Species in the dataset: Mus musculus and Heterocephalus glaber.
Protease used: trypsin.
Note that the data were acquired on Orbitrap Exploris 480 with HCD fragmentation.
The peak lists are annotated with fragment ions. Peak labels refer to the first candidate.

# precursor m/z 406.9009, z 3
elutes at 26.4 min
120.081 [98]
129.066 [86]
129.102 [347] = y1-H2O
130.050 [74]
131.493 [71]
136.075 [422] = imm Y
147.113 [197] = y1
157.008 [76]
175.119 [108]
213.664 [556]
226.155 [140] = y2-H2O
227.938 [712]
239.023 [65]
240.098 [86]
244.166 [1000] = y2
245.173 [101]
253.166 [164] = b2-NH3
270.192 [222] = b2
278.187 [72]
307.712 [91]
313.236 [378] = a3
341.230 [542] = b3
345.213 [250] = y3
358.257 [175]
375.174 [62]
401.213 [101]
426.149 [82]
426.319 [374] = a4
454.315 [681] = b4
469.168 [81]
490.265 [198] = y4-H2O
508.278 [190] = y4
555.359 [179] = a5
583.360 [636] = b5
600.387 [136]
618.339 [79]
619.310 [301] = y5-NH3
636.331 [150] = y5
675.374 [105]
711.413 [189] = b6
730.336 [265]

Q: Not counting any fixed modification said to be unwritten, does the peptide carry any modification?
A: Modifications to report: none.

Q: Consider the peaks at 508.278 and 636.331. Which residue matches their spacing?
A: Gap: 128.053 | Match: glutamine (Q) | Residue mass: 128.059

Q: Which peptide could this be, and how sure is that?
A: LRAIEQYTPK (high)

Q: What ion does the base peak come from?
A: The m/z 244.166 peak is y2, meaning the last 2 residues (PK), charge 1+.

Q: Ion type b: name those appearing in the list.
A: b2, b3, b4, b5 and b6.

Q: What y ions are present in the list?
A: y1, y2, y3, y4 and y5.